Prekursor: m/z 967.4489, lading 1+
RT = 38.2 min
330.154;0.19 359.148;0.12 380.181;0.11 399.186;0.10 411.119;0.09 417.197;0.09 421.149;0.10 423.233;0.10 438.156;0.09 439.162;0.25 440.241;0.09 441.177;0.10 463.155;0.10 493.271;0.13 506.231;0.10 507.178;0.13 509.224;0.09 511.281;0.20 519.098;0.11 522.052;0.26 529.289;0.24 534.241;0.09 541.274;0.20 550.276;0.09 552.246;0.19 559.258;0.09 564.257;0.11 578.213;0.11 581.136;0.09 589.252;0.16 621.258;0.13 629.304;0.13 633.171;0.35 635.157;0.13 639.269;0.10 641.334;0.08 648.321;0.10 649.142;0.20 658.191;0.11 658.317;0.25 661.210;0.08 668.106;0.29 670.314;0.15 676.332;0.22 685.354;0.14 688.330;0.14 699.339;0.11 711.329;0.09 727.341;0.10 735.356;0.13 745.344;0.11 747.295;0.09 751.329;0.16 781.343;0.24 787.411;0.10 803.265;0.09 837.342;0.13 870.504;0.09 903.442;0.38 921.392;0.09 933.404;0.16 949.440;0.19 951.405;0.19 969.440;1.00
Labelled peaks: 439.162 is y3+; 552.246 is y4+; 639.269 is y5+; 781.343 is y7+; 529.289 is b6+; 676.332 is b7+; 421.149 is y3-H2O+; 534.241 is y4-H2O+; 621.258 is y5-H2O+; 511.281 is b6-H2O+; 658.317 is b7-H2O+; 745.344 is b8-H2O+; 903.442 is precursor-CH4SO+; 949.440 is precursor-H2O+
Match: SVAASLM[Oxidation]SW
How sure: confident, 99%
Calculated monoisotopic mass: 966.4481 Da
Error: -6.7 ppm
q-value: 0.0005
Protein: Interferon alpha-inducible protein 6 (IFI6, P09912)
Organism: Homo sapiens
Precursor neutral mass: 966.442 Da
Order taken from the database: S1-V2, S8-W9

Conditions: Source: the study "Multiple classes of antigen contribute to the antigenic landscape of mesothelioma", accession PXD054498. The biological material was derived from Homo sapiens. Conditions of this sample: material: pleural effusion cells; clinical group: epithelioid malignant pleural mesothelioma; extract: HLA class I peptides (W6/32 immunoprecipitation). Note that the peptides were measured with no protease digestion. The measurements were made on Bruker Daltonics timsTOF series.